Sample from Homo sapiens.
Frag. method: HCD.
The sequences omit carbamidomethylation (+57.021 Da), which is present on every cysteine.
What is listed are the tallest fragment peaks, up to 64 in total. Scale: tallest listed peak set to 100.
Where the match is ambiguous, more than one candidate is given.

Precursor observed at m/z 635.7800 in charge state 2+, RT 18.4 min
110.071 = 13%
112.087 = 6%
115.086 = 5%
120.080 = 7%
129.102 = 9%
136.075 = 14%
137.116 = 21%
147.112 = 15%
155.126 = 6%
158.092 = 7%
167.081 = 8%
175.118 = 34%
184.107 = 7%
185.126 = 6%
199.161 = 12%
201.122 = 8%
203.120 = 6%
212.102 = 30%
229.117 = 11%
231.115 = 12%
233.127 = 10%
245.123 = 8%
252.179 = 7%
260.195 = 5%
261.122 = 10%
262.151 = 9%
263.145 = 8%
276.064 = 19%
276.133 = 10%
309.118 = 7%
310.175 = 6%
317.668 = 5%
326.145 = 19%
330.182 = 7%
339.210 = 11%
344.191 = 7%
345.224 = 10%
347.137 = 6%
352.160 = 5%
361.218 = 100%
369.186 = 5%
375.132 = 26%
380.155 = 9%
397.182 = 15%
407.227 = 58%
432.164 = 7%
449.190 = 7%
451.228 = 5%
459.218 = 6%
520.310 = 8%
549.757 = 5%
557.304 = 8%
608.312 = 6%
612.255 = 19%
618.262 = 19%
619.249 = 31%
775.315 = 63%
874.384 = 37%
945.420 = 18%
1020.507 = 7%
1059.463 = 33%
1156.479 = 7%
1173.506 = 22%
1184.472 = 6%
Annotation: Imm-R-17 (112.087), Imm-Y (136.075), y1-17 (158.092), y1 (175.118), a2 (184.107), b2 (212.102), b3-17 (309.118), b3 (326.145), a4 (369.186), b4-17 (380.155), b4 (397.182), y3-17 (432.164), y3 (449.190), y4 (612.255), y5 (775.315), y6 (874.384), y7 (945.420), y8 (1059.463), y9-17 (1156.479), y9 (1173.506)
Shortlist:
#1 PNNAVYYCNR - very strong
Chemical formula: C54H79N17O17S
Theoretical neutral mass: 1269.5561 Da
Precursor mass error: -8.3 ppm
Backbone bonds with an ion: 8 of 9
Organism: Homo sapiens
Observed mass: 1269.545 Da
Stretches of unproven order: C8-N9